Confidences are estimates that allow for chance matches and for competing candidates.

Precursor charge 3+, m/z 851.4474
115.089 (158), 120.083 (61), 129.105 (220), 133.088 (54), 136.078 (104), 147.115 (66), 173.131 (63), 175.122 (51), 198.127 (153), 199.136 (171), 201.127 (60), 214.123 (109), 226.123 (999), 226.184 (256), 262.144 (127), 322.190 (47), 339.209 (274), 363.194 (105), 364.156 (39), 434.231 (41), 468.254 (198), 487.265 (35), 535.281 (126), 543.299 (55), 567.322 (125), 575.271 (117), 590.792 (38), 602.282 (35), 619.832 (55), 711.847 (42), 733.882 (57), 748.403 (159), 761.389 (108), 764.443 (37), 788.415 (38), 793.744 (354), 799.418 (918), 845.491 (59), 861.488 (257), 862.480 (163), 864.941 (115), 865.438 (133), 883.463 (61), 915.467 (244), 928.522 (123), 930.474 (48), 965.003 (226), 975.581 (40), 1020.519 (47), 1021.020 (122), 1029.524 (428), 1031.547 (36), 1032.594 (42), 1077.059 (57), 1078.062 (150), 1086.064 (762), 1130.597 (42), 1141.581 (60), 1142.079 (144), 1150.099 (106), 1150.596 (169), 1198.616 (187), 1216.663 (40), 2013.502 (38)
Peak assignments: [(147.115, "y1 +K"), (262.144, "y2 +D"), (864.941, "y16^2+"), (915.467, "y17^2+ +T"), (965.003, "y18^2+ +V"), (1029.524, "y19^2+ +E"), (1086.064, "y20^2+ +I"), (1150.099, "y21^2+ +Q"), (1198.616, "y22^2+ +P"), (799.418, "y22^3+"), (1020.519, "y19-18^2+"), (1021.020, "y19-17^2+"), (1077.059, "y20-18^2+"), (1141.581, "y21-17^2+"), (129.105, "a2"), (120.083, "immonium F"), (865.438, "y16^2+ isotope"), (1142.079, "y21-17^2+ isotope"), (1150.596, "y21^2+ isotope")]
Peptide call: GVPQIEVTFDIDANGIVHVSAKDK
Estimated confidence: 90%
Chemical formula: C113H182N30O37; Theoretical neutral mass: 2551.3282 Da; Matched intensity: 44%; Backbone bonds with an ion: 9 of 23; Protein's organism: Homo sapiens; Measured neutral mass: 2551.320 Da; Residues whose order the peaks leave open: G1-V2, F9-K22

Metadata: organism=Homo sapiens. enzyme=trypsin. Which fragmentation method? HCD.